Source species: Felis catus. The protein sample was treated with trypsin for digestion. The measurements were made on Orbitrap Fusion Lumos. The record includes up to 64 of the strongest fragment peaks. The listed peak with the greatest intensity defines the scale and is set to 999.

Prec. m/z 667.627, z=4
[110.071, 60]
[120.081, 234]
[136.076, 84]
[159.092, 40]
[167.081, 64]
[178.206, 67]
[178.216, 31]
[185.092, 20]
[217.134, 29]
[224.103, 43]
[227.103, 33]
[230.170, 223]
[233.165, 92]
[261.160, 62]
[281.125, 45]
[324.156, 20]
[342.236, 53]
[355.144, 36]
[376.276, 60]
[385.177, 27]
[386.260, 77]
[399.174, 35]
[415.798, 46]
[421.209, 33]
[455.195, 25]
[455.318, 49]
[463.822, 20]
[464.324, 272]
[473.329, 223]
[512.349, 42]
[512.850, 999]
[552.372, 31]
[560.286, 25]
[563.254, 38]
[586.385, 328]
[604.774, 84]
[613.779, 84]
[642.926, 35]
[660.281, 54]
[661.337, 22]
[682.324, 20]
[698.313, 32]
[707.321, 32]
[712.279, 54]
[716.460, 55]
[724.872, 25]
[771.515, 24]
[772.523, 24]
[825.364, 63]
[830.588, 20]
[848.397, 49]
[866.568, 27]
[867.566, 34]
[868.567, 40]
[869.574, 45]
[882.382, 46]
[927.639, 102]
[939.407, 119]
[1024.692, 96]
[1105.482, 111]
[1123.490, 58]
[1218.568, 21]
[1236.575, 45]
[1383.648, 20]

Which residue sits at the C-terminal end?
K = lysine.

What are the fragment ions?
- y1, 376.276
- y2, 473.329
- y3, 830.588
- y3++, 415.798
- y4, 927.639
- y4++, 464.324
- y5, 1024.692
- y5++, 512.850
- y5+++, 342.236
- y6++, 586.385
- y7++, 642.926
- y8++, 716.460
- b3, 355.144
- b6, 712.279
- b7, 825.364
- b8, 882.382
- b9, 939.407
- b11, 1123.490
- b12, 1236.575
- b13, 1383.648
- y2-H2O, 455.318
- b11-H2O, 1105.482
- b12-H2O, 1218.568
- internal PS-H2O, 167.081
- internal PS, 185.092
- internal PE, 227.103
- internal IF-CO, 233.165
- internal IF, 261.160
- internal PPE, 324.156
- internal PPPE, 421.209
- internal PPEM, 455.195
- internal PPK(tmt), 552.372
- imm(F), 120.081
- cleaved tag, 230.170

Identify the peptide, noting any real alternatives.
C(cam)PPPEMLGGPSIFIFPPK(tmt)PK(tmt)
Estimated probability: 99%